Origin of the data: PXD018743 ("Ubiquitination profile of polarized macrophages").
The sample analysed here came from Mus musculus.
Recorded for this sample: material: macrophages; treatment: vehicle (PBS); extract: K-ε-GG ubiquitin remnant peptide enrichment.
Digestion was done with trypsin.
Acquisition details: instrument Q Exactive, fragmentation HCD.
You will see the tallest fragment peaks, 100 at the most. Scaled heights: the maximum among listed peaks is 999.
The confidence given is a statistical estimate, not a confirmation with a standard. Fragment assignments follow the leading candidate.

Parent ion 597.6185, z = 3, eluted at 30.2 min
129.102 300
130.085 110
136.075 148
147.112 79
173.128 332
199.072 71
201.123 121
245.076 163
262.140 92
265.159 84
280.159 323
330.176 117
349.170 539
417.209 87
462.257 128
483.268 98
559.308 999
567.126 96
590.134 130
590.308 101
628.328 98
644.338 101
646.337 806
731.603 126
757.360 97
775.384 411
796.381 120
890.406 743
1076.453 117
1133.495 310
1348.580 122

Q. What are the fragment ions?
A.
147.112	y(1)
262.140	y(2)
349.170	y(3)
462.257	y(4)
559.308	y(5)
280.159	y(5)^2+
646.337	y(6)
775.384	y(7)
890.406	y(8)
1076.453	y(10)
1133.495	y(11)
1348.580	y(13)
201.123	b(2)
129.102	y(1)-18
130.085	y(1)-17
628.328	y(6)-18
757.360	y(7)-18
173.128	a(2)
245.076	int(ED)
330.176	int(SK(gg))
417.209	int(SK(gg)S)

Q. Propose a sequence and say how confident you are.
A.
  LSK(gg)SQGGEDESPLSDK (prob. 99%)

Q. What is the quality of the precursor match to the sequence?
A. Theory gives m/z 597.6183; the error is then +0.4 ppm.

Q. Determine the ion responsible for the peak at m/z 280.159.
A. Ion y(5)^2+ is the peak at m/z 280.159: the last 5 residues (PLSDK), charge 2+.

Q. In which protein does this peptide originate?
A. Repressor of RNA polymerase III transcription MAF1 homolog (Maf1, Q9D0U6), residues 72 to 87.

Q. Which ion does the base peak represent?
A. mz=559.308; ion=y(5); description=the last 5 residues (PLSDK), charge 1+